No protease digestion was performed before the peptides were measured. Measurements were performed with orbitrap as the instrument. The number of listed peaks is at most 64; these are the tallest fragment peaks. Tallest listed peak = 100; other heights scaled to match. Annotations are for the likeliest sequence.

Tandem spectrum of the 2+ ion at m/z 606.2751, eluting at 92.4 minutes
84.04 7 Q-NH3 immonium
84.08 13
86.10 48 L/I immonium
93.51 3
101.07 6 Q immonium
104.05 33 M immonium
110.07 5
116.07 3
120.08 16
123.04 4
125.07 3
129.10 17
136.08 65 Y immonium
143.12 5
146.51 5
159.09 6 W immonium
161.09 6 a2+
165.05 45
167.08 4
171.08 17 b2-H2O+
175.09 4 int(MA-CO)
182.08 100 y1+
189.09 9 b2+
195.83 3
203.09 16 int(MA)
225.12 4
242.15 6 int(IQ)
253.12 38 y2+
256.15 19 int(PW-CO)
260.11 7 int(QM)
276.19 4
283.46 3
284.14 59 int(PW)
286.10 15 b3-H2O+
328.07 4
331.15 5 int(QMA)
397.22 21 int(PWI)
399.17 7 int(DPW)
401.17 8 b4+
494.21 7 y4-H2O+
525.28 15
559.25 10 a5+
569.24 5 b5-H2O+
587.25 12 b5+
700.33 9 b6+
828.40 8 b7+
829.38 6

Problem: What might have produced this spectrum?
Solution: STDPWIQMAY
Est. probability: 0.99

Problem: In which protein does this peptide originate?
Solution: Lysine-specific histone demethylase 2 (KDM1B, Q8NB78), residues 758 to 767.

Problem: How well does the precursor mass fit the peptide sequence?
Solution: +2.3 ppm, based on a calculated m/z of 606.2737.

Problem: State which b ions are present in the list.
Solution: b2, b4, b5, b6 and b7.

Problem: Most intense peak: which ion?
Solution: The ion y1+ accounts for m/z 182.08: the last residue (Y), charge 1+.